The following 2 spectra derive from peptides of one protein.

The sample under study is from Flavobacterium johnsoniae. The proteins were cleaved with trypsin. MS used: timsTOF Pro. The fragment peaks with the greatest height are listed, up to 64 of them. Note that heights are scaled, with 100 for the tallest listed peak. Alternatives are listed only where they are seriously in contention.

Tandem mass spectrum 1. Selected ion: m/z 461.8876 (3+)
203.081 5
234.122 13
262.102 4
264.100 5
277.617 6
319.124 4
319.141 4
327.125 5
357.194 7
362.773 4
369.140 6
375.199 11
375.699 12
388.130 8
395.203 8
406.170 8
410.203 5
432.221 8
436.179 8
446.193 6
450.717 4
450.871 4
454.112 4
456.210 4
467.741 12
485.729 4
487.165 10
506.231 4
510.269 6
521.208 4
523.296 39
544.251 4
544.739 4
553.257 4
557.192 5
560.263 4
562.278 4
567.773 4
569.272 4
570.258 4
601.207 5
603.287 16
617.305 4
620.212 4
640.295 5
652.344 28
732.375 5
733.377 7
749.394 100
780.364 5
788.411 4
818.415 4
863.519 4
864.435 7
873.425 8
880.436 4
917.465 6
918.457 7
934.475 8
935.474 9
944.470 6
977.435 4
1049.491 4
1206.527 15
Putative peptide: NFGMANPEGYRK
How sure: confident
Ion assignments: 234.122 [a2] | 319.141 [b3] | 375.199 [y6^2] | 432.221 [y7^2] | 456.210 [precursor-NH3^3] | 467.741 [y8^2] | 521.208 [b5] | 523.296 [y4] | 553.257 [y10-NH3^2] | 603.287 [int PEGYR] | 652.344 [y5] | 732.375 [y6-NH3] | 749.394 [y6] | 917.465 [y8-NH3] | 934.475 [y8] | 935.474 [y8 M+1]

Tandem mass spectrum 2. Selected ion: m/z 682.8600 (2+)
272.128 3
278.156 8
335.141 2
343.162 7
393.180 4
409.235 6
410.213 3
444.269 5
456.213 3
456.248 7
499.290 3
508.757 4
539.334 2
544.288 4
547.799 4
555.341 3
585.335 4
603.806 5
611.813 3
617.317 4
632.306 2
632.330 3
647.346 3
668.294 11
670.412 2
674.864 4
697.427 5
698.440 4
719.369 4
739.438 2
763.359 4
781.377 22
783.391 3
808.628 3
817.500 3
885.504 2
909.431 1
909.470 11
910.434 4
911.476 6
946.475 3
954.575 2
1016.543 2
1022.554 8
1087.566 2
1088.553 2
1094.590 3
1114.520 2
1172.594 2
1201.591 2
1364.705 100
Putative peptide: AAEALKLTSSDMK
How sure: confident
Ion assignments: 272.128 [b3] | 278.156 [y2] | 343.162 [b4] | 393.180 [y3] | 456.248 [b5] | 544.288 [b11^2] | 611.813 [y11^2] | 647.346 [y12^2] | 668.294 [y6] | 697.427 [b7] | 763.359 [y7-H2O] | 781.377 [y7] | 885.504 [b9] | 909.470 [y8] | 1022.554 [y9] | 1087.566 [b11] | 1201.591 [b12-NH3] | 1364.705 [precursor]

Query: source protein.
Acetyl-coenzyme A carboxylase carboxyl transferase subunit alpha (accA, A5FNY7).

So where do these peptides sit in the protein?
NFGMANPEGYRK (127-138), AAEALKLTSSDMK (243-255).

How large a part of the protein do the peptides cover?
Of 317 residues, they cover 25 (8%).